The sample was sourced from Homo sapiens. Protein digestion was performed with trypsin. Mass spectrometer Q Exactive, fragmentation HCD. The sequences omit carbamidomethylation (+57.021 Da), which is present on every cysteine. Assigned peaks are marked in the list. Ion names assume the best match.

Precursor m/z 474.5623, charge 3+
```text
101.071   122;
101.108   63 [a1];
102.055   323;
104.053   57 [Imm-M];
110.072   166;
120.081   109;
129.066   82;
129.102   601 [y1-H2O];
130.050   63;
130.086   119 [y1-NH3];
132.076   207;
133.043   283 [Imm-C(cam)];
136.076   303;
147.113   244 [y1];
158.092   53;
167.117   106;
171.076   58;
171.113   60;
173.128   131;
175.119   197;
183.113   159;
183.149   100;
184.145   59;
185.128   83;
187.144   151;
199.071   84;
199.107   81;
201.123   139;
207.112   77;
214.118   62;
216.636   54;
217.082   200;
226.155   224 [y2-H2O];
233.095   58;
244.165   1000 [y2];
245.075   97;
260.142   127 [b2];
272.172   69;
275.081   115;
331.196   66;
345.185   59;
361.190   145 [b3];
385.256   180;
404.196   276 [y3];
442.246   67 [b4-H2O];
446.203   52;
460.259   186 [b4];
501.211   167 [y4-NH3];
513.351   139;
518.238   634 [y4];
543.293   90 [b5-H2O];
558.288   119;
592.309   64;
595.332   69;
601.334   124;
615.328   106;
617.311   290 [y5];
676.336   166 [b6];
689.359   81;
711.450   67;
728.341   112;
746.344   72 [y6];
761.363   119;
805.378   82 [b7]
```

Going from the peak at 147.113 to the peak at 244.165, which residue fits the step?
It works out to 97.052, which fits proline (P) (residue mass 97.053).

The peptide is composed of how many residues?
A total of 12 residues.

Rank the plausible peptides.
KMTVTDQ[+0.9840]VNCPK
Certainty: 98%

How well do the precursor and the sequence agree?
Since the calculated m/z is 474.5636, the error works out to -2.8 ppm.